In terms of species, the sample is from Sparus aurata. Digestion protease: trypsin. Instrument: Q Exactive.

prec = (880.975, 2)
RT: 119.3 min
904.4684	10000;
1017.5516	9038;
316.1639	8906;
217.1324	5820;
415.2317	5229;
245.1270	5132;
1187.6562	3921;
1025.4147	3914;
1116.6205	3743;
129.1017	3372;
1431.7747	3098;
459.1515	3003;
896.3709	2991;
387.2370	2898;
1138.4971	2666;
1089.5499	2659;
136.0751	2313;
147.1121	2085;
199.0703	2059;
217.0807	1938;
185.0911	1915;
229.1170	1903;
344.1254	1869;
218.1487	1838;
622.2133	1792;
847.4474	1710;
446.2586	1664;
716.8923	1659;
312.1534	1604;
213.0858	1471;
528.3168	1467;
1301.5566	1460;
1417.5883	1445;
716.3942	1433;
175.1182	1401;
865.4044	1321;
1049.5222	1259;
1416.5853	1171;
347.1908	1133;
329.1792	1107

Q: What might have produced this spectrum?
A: ESIPFAVIGSNTVVEAK
Probability correct: 0.99
Alternatives: none in contention

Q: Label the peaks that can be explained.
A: 904.47 is y(9), 1017.55 is y(10), 316.16 is int(PFA), 217.13 is int(PF-CO), 415.23 is int(PFAV), 245.13 is int(PF), 1187.66 is y(12), 1116.62 is y(11), 129.10 is y(1)-H2O, 1431.77 is y(14), 147.11 is y(1), 199.07 is b(2)-H2O, 217.08 is b(2), 229.12 is int(VE), 218.15 is y(2), 847.45 is y(8), 446.26 is y(4), 716.89 is y(14)++ iso1, 312.15 is b(3)-H2O, 528.32 is int(PFAVI), 716.39 is y(14)++, 347.19 is y(3), 329.18 is y(3)-H2O

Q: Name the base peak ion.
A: That peak, m/z 904.4684, is y(9): the last 9 residues (GSNTVVEAK), charge 1+.

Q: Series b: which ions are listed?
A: b2.